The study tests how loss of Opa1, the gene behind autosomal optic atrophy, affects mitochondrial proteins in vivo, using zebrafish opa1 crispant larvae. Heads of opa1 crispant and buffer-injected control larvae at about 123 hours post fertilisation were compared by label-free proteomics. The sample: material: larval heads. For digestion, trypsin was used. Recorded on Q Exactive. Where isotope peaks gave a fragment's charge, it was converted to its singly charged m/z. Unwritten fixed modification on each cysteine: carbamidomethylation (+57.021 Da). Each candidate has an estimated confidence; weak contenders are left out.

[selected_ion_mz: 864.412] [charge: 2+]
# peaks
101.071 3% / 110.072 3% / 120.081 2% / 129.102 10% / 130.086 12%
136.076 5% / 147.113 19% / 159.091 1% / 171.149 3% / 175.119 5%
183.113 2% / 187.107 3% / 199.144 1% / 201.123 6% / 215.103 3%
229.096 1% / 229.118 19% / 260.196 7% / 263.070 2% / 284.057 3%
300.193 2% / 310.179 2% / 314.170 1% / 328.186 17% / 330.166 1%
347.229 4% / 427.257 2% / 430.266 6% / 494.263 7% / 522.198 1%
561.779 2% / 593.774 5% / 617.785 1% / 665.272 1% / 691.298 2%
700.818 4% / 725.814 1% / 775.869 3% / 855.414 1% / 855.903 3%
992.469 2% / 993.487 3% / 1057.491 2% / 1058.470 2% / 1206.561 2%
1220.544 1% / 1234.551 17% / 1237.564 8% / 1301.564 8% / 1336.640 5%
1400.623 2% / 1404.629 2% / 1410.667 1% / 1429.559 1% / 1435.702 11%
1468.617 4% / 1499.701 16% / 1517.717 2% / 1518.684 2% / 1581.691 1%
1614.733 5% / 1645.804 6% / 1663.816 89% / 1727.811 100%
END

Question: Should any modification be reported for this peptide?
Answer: Yes - oxidation on M11.

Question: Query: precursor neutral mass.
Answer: 1726.809 Da. Working: subtract the proton mass 1.00728 from the m/z, then multiply by 2.

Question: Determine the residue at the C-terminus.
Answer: K (lysine).

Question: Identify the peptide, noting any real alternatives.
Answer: IDVVDEERYDM[+15.9949]SLK
Conf.: confident

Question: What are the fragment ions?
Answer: [(129.10, "y1-H2O"), (130.09, "y1-NH3"), (136.08, "immonium Y"), (147.11, "y1"), (201.12, "a2"), (229.12, "b2"), (260.20, "y2"), (300.19, "a3"), (310.18, "b3-H2O"), (314.17, "int. DVV"), (328.19, "b3"), (347.23, "y3"), (427.26, "b4"), (430.27, "y4-CH4SO"), (494.26, "y4"), (593.77, "y9^2"), (617.79, "b10^2"), (691.30, "b11^2"), (700.82, "y11^2"), (725.81, "b12-H2O^2"), (855.41, "precursor-H2O^2"), (855.90, "precursor-NH3^2"), (1057.49, "y8"), (1206.56, "a10"), (1234.55, "b10"), (1237.56, "y10-CH4SO"), (1301.56, "y10"), (1336.64, "y11-CH4SO"), (1400.62, "y11"), (1404.63, "b12-CH4SO"), (1435.70, "y12-CH4SO"), (1468.62, "b12"), (1499.70, "y12"), (1517.72, "b13-CH4SO"), (1581.69, "b13"), (1614.73, "y13"), (1727.81, "precursor")]

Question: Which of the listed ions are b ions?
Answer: b2, b3, b4, b10, b11, b12 and b13.

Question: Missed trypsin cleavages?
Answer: Yes, 1: after R8.